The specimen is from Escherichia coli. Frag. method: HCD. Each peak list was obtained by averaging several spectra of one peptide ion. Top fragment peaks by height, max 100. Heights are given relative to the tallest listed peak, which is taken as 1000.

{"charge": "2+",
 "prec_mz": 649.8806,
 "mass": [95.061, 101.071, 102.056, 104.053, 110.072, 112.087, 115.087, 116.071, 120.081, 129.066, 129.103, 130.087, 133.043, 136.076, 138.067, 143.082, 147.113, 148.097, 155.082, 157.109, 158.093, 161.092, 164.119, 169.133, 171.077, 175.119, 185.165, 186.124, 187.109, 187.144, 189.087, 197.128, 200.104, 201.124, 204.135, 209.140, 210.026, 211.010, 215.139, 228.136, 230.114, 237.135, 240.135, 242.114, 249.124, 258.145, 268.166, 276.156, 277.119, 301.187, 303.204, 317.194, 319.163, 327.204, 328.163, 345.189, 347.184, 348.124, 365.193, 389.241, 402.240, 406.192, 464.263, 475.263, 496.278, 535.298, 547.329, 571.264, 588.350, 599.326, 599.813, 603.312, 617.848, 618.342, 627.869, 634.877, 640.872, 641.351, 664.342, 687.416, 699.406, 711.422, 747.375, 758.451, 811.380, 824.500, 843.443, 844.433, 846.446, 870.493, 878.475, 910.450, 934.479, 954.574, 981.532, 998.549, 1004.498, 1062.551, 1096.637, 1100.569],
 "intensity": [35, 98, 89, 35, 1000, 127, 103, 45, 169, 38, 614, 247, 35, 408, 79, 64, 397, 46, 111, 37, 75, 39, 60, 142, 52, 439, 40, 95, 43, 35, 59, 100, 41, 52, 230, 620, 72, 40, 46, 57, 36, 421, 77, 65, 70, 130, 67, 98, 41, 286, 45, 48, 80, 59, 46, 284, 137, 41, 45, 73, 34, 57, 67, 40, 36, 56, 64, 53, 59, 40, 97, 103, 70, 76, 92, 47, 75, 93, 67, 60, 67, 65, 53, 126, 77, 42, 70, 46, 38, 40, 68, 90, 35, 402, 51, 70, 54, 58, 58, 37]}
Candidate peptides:
1) STRPVAVITGAAR - very strong
Chemical formula: C55H99N19O17; Residues the ladder does not order: S1-T2, P4-V5, T9-G10
What each peak is: 175.12: y1 +R | 317.19: y3 +AA | 475.26: y5 +TG | 588.35: y6 +I | 687.42: y7 +V | 758.45: y8 +A | 954.57: y10 +PV | 189.09: b2 +ST | 345.19: b3 +R | 711.42: b7 | 824.50: b8 +I | 157.11: y1-H2O | 158.09: y1-NH3 | 547.33: y11-NH3²⁺ | 171.08: b2-H2O | 328.16: b3-NH3 | 161.09: a2 | 640.87: precursor-H2O²⁺ | 112.09: imm. R-NH3